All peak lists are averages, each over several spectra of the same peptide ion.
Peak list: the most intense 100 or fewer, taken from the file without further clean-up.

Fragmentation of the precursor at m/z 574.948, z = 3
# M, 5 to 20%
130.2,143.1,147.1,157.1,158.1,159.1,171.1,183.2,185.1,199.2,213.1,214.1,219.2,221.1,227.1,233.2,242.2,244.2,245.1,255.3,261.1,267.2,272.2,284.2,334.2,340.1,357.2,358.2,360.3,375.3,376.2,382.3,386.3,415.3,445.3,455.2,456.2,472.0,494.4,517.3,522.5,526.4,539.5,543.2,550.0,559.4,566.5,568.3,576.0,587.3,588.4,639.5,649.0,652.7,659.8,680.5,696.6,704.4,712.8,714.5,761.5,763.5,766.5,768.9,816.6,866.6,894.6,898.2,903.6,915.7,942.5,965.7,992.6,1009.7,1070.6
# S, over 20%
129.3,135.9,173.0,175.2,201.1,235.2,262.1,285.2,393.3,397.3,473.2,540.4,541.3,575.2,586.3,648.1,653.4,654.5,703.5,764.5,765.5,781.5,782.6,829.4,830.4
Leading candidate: M[Oxidation]HTSLQDLQLFMSR - secure, 99%
PTMs: oxidation on M1; Elemental formula: C73H119N21O23S2; Theoretical neutral mass: 1721.8229 Da; Matched intensity: 43%; Backbone bonds with an ion: 12 of 13
Fragment annotation: y1 175.2, y2-H2O 244.2, y2 262.1, b2-H2O 267.2, b2 285.2, y3-H2O 375.3, y3-NH3 376.2, b3 386.3, y3 393.3, b7^2 415.3, b8^2 472.0, b4 473.2, y4 540.4, y4 M+1 541.3, b5 586.3, b5 M+1 587.3, y5 653.4, y5 M+1 654.5, y6-NH3 764.5, y6 781.5, y6 M+1 782.6, b7 829.4, b7 M+1 830.4, y7 894.6, b8 942.5, y8 1009.7, b9 1070.6

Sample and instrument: Sample source (organism): Zea mays. The fragmentation method was HCD. Fragments were measured at unit resolution, so match them within 0.5 m/z.